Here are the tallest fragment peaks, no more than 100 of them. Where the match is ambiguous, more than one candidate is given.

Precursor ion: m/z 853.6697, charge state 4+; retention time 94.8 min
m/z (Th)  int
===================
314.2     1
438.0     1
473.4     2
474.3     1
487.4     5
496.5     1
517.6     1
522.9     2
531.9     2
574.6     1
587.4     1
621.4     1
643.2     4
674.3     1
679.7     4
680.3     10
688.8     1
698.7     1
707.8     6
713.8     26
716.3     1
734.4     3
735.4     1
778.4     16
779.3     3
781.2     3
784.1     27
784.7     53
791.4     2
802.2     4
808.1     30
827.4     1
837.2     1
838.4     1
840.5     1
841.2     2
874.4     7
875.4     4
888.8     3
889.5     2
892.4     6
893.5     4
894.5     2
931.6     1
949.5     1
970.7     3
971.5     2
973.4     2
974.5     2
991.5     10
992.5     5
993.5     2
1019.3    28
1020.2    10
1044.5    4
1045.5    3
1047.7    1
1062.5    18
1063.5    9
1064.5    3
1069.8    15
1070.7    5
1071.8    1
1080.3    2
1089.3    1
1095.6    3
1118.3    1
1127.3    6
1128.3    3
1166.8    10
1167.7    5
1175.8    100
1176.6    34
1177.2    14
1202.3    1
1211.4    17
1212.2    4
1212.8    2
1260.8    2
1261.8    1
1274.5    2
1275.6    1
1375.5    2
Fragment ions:
- 781.2: y12^2+
- 888.8: y14^2+ +SE
- 970.7: y15^2+ +Y
- 1019.3: y16^2+ +P
- 1069.8: y17^2+ +T
- 713.8: y17^3+
- 1127.3: y18^2+ +D
- 1175.8: y19^2+ +P
- 784.1: y19^3+
- 734.4: b6
- 892.4: b8 +GT
- 1062.5: b10 +VA
- 1274.5: b12 +PD
- 1044.5: b10-H2O
- 778.4: y19-H2O^3+ or y19-NH3^3+
- 808.1: y20^3+ or b21^3+
- 991.5: y8 or b9
- 1166.8: y19-H2O^2+ or y19-NH3^2+
- 1211.4: y20^2+ or b21^2+
- 735.4: b6 13C
- 893.5: b8 13C
- 1063.5: b10 13C
- 1275.6: b12 13C
Proposed peptide: KAEEYLGTVAPDTPYSEFEHRFQEIGLER
Reliability: 99%
Runners-up: none in contention
Theoretical neutral mass: 3410.6419 Da; Share of listed intensity explained: 58%; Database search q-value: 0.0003; Measured neutral mass: 3410.650 Da; Order not fixed by the main ion series: K1-L6, G7-T8, V9-A10, S16-E17, F18-R29

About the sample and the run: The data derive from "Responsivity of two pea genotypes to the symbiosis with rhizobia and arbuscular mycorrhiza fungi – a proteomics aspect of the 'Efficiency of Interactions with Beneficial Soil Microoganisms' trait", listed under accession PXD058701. Source species: Lathyrus oleraceus. Sample conditions: strain: k-3358 (low responsive); material: root; treatment: non-inoculated control; time: 4 weeks growth; medium: non-sterile soil. Cleaved with trypsin. Instrument = LTQ Orbitrap; fragmentation = CID. Fragment m/z values are accurate only to about 0.5.